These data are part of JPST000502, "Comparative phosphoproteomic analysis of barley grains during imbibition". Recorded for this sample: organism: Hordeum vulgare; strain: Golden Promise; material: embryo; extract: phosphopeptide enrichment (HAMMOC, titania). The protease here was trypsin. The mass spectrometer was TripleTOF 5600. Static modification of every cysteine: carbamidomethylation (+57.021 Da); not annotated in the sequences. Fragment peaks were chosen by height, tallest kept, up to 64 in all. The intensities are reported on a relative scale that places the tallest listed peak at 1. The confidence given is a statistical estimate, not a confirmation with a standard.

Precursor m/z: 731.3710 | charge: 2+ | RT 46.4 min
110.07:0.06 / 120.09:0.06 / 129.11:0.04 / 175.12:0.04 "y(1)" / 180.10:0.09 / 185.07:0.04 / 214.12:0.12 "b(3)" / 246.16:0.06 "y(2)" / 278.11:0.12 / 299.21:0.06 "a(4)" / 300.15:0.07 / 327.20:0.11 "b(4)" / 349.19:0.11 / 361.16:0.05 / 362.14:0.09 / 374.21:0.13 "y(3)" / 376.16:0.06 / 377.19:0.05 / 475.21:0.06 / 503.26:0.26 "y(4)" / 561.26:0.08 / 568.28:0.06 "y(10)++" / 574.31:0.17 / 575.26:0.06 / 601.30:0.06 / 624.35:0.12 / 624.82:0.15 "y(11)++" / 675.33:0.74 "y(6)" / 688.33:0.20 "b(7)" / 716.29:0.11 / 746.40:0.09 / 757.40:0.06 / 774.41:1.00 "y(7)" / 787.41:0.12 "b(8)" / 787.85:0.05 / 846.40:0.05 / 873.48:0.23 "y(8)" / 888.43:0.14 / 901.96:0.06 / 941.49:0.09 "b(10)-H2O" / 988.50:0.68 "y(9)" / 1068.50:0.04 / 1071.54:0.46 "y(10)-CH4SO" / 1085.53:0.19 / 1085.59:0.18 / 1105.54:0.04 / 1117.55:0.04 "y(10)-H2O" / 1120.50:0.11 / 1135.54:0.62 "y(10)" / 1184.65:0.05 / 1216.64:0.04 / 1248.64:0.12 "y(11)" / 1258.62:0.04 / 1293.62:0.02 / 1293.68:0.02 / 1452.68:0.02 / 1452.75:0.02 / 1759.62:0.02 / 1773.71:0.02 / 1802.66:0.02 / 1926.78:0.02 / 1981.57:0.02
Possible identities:
1) GGVIM(ox)DVVTAEQAR, 99%
Mods: oxidation on M5 | Chemical formula: C60H104N18O22S | Error: -1.3 ppm | Intensity explained: 65% | Observed mass: 1460.727 Da